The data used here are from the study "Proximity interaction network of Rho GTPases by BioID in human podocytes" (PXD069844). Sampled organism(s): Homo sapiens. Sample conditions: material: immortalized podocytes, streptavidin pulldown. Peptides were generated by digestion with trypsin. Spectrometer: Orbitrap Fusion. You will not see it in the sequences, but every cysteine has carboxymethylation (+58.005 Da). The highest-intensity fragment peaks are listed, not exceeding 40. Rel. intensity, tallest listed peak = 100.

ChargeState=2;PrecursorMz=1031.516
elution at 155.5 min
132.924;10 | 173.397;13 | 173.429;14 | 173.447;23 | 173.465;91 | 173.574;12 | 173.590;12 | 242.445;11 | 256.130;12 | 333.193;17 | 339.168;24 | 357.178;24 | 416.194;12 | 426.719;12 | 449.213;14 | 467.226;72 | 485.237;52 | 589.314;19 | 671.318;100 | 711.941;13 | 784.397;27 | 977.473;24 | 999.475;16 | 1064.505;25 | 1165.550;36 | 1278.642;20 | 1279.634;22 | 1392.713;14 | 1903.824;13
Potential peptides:
#1 [Formyl]-INTQWLLTSGTTEANAWK	good
Mods: formylation on the N-terminus
Chemical formula: C92H140N24O30
Theoretical neutral mass: 2061.0167 Da
Matched intensity: 61%
Bond coverage: 10 of 17
Protein's organism: Streptomyces avidinii
Observed mass: 2061.017 Da
Order not shown by the fragments: I1-N2, G10-E13, A14-A16, W17-K18
Identified fragments: y2 = 333.193 | y5 = 589.314 | y9 = 977.473 | y10 = 1064.505 | y11 = 1165.550 | y12 = 1278.642 | b2 = 256.130 | b3 = 357.178 | b4 = 485.237 | b5 = 671.318 | b6 = 784.397 | b3-H2O = 339.168 | b4-H2O = 467.226 | TQW internal = 416.194